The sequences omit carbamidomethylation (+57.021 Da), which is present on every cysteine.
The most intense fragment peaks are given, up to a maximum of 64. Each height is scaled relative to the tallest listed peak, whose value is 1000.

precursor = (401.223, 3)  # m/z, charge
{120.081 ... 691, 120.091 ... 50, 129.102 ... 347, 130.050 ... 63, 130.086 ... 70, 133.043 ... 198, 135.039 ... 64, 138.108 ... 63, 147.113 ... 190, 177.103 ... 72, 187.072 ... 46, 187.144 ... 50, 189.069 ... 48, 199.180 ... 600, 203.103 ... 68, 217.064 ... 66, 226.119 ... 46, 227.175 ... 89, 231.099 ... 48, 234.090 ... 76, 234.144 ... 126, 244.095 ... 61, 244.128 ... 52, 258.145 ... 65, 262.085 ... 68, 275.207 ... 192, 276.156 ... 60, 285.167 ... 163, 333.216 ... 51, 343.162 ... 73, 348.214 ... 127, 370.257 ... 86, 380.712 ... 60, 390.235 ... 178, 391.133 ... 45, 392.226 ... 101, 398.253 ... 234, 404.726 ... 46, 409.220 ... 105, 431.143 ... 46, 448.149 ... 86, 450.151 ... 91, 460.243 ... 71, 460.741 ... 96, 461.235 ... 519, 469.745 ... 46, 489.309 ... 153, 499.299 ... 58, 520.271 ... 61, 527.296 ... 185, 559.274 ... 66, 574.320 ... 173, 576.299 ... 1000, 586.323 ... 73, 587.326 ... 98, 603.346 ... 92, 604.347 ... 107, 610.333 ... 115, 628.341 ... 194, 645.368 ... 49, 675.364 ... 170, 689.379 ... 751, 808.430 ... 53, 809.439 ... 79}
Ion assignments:
  147.113 y1
  276.156 y2
  461.235 y4
  574.320 y5
  675.364 y6
  285.167 b2
  398.253 b3
  527.296 b4
  628.341 b5
  129.102 y1-H2O
  130.086 y1-NH3
  258.145 y2-H2O
  610.333 b5-H2O
  370.257 a3
  499.299 a4
Peptide call: RQLETLGQEK
P(correct): 99%
Mods: none; Formula: C50H88N16O18; Matched intensity: 28%; Bonds covered: 7 of 9; Measured neutral mass: 1200.647 Da

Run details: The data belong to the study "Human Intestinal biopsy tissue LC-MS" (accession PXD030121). The sample material stems from Homo sapiens. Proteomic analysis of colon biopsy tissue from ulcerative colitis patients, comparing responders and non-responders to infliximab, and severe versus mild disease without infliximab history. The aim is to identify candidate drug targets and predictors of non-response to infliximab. Cleavage enzyme: trypsin. Mass spectrometer: Orbitrap Exploris 480. Fragmentation method: HCD.